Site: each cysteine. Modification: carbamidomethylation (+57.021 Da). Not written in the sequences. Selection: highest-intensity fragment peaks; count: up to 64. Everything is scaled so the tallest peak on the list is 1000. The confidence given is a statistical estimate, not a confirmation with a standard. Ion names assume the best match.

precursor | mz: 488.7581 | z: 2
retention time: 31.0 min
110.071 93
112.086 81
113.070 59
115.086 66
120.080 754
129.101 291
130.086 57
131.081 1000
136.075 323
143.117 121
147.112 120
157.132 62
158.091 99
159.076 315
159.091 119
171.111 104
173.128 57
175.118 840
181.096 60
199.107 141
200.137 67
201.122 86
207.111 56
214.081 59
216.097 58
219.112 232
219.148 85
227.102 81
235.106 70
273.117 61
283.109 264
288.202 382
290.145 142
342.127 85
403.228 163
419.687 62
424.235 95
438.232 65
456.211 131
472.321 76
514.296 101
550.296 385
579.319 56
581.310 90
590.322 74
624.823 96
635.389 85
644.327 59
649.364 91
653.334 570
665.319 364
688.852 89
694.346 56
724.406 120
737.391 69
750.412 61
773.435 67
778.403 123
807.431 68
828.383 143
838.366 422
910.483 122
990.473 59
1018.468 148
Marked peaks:
imm R-NH3 112.086
imm F 120.080
y1-NH3 158.091
a2 171.111
y1 175.118
b2-H2O 181.096
b2 199.107
PED internal 342.127
y7++ 438.232
y5 649.364
y6 778.403
Suggested sequence: TPEDVLFR
Confidence in the match: 0.90
Other possibilities: none close
Precursor error: -0.9 ppm; Matched intensity: 23%; Residues whose order the peaks leave open: D4-F7

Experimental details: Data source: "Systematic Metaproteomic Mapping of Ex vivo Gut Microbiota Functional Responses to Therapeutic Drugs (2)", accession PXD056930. The study tests how 312 therapeutic compounds affect the metaproteomes of six ex vivo cultured human gut microbiota, looking at functional redundancy and antimicrobial resistance proteins. This deposit holds two label-free runs from the drug-screen plates. Recorded for this sample: organism: human gut metagenome; material: feces (ex vivo cultured gut microbiota). Cleavage enzyme: trypsin. Instrument = Orbitrap Exploris 480; fragmentation = HCD.